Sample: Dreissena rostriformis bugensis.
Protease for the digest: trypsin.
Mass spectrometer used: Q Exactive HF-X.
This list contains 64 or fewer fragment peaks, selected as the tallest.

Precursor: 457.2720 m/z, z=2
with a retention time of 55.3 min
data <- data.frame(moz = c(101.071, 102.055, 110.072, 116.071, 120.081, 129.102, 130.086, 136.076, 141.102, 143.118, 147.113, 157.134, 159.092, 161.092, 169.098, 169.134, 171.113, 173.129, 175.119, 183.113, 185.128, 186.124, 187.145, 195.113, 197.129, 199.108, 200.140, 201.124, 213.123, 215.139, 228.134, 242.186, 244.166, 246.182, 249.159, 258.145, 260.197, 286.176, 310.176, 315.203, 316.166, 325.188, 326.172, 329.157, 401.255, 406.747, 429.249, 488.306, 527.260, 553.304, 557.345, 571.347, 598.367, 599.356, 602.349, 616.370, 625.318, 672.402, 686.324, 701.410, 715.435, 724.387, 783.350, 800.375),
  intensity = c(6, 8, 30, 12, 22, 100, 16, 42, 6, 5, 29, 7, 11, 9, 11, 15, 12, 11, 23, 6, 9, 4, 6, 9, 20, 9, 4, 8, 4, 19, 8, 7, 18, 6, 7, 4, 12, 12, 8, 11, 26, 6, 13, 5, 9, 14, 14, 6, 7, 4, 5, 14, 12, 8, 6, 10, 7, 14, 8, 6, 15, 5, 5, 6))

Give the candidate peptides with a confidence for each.
TPVQVEIK [secure]

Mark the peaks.
129.102 (y1-H2O) | 147.113 (y1) | 130.086 (y1-NH3) | 715.435 (y6) | 406.747 (y7^2) | 260.197 (y2) | 171.113 (a2) | 616.370 (y5) | 199.108 (b2) | 102.055 (imm E) | 242.186 (y2-H2O) | 488.306 (y4) | 101.071 (imm Q)

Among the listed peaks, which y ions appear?
y1, y2, y4, y5, y6 and y7.

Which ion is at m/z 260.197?
At m/z 260.197: y2, corresponding to the last 2 residues (IK), charge 1+.

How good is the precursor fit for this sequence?
+1.5 ppm, based on a calculated m/z of 457.2713.